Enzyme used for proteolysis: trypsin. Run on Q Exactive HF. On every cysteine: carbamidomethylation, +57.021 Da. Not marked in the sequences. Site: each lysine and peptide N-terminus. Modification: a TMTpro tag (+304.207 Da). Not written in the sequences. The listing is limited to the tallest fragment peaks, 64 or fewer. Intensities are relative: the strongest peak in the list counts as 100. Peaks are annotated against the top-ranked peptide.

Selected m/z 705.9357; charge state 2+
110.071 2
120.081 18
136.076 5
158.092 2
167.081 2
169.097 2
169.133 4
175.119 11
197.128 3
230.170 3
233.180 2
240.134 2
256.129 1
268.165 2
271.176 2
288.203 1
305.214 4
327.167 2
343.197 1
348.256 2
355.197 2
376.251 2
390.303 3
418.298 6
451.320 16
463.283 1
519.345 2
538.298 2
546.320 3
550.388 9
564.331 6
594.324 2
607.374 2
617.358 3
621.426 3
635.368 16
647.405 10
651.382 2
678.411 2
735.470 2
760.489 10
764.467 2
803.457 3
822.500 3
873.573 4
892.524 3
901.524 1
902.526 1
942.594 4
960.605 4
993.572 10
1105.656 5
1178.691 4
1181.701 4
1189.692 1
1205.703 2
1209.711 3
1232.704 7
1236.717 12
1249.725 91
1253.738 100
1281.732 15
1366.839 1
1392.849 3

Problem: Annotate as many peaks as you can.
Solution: 136.076 -> imm. Y; 158.092 -> y(1)-NH3+; 175.119 -> y(1)+; 271.176 -> y(2)-NH3+; 288.203 -> y(2)+; 305.214 -> tag ion; 390.303 -> a(1)+; 418.298 -> b(1)+; 519.345 -> b(2)+; 538.298 -> y(4)+; 647.405 -> b(3)+; 651.382 -> y(5)+; 760.489 -> b(4)+; 764.467 -> y(6)+; 873.573 -> b(5)+; 892.524 -> y(7)+; 942.594 -> b(6)-H2O+; 960.605 -> b(6)+; 993.572 -> y(8)+; 1105.656 -> b(7)-H2O+

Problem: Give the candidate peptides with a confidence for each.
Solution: LTQILSYLR
Probability: 0.99

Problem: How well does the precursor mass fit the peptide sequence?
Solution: Taking 705.9356 as the calculated m/z, the error equals +0.1 ppm.

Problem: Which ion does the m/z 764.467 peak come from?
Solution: m/z 764.467 = y(6)+; the last 6 residues (ILSYLR), charge 1+.

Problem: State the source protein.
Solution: Protein Red (Ik, Q66HG8), residues 282 to 290 (shared; other genes: 1).

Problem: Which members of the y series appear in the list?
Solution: y1, y2, y4, y5, y6, y7 and y8.